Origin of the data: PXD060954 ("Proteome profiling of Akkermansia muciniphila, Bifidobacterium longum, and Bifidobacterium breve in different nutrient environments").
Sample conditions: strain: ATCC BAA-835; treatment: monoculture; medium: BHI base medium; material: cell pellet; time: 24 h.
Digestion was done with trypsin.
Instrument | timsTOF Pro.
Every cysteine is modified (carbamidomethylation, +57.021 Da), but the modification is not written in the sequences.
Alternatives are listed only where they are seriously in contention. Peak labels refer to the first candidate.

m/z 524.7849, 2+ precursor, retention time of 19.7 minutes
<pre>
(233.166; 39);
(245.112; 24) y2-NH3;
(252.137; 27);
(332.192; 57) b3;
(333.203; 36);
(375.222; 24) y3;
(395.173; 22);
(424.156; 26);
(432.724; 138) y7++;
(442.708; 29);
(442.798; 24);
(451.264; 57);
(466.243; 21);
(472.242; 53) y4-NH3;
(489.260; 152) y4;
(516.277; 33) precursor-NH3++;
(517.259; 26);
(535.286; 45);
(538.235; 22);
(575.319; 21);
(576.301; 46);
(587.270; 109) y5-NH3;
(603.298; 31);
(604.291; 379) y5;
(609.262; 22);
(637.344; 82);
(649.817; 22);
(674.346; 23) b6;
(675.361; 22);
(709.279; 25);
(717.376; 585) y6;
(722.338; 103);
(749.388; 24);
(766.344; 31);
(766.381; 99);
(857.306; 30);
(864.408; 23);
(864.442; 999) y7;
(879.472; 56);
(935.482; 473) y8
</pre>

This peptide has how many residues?
Its length is 9 residues.

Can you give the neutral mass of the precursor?
1047.555 Da, found by subtracting 1.00728 from the m/z and multiplying the difference by 2.

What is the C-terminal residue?
Lysine (K)

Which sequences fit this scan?
  LAFLDNLDK (prob. 99%)

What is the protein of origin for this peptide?
Outer membrane protein-like protein (Amuc_1061, B2UR02), residues 402 to 410.

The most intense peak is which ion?
m/z 864.442 represents y7, namely the last 7 residues (FLDNLDK), charge 1+.

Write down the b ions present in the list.
b3 and b6.

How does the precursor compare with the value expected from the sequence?
Error -4.6 ppm vs. calculated m/z 524.7873.